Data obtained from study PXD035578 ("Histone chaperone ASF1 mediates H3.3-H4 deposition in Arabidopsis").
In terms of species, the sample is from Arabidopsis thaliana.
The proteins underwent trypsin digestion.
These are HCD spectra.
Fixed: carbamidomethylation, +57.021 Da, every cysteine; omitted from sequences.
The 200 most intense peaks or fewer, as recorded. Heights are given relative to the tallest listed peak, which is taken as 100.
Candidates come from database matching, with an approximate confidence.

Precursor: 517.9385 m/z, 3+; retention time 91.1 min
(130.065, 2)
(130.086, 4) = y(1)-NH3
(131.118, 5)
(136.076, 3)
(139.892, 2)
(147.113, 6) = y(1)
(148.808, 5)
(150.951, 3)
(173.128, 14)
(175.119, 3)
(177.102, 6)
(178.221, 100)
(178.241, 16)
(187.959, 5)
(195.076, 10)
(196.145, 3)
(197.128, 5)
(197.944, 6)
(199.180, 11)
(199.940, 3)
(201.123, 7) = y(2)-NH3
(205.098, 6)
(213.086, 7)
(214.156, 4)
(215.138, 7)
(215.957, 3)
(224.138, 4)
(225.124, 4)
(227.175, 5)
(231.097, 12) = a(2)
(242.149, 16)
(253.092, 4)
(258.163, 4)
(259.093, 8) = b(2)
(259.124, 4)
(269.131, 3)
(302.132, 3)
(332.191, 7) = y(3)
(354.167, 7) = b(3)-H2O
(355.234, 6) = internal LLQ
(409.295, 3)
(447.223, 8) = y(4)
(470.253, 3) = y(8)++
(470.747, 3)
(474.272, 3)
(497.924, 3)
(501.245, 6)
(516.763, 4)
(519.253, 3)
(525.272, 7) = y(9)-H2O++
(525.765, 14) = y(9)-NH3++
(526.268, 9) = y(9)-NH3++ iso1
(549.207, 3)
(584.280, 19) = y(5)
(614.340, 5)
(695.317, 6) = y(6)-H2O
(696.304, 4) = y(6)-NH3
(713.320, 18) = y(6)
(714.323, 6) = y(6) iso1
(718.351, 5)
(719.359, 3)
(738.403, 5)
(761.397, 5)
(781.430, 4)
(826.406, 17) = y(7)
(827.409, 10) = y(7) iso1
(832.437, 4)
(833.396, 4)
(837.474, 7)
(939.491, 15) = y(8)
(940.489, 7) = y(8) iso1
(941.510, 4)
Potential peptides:
* EELLQLLEHDNAK [very high, 99%]
Chemical formula: C67H110N18O24 | Theoretical neutral mass: 1550.7940 Da | Error: -0.2 ppm | Cleavages seen: 8 of 12 | Observed mass: 1550.794 Da | Order not shown by the fragments: L3-Q5, N11-A12